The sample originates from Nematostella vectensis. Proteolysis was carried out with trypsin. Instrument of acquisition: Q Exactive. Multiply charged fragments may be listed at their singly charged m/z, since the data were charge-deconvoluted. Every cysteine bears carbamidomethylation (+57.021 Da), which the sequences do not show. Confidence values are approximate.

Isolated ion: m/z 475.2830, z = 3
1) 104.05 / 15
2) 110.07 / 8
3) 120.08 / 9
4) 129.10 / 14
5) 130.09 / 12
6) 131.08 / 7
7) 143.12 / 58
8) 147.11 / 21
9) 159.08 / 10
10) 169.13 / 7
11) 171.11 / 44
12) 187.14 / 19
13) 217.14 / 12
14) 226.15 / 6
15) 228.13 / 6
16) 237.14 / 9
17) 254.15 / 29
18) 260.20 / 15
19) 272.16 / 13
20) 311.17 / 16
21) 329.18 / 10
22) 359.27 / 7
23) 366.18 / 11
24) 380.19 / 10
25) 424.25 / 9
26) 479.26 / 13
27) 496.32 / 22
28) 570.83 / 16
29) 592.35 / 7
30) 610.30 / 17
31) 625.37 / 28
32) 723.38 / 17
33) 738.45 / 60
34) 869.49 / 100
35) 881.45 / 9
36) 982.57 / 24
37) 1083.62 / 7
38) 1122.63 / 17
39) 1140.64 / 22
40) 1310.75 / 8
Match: LGIGTIMLEHVLK
Estimated confidence: almost certain
Elemental formula: C65H114N16O17S
Intensity explained: 84%
Backbone bonds with an ion: 12 of 12
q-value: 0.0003
Protein's organism: Nematostella vectensis
Residues whose order the peaks leave open: none
Labelled peaks:
  104.05 immonium M
  110.07 immonium H
  129.10 y1-H2O
  130.09 y1-NH3
  131.08 int. GT-CO
  143.12 a2
  147.11 y1
  159.08 int. GT
  171.11 b2
  228.13 int. GIG
  237.14 int. HV
  254.15 int. IGT-H2O
  260.20 y2
  272.16 int. IGT
  329.18 int. GIGT
  359.27 y3
  366.18 int. EHV
  380.19 int. LEH
  424.25 b5-H2O
  479.26 int. LEHV
  496.32 y4
  570.83 y10²⁺
  625.37 y5
  738.45 y6
  869.49 y7
  982.57 y8
  1083.62 y9
  1122.63 y10-H2O
  1140.64 y10
  1310.75 y12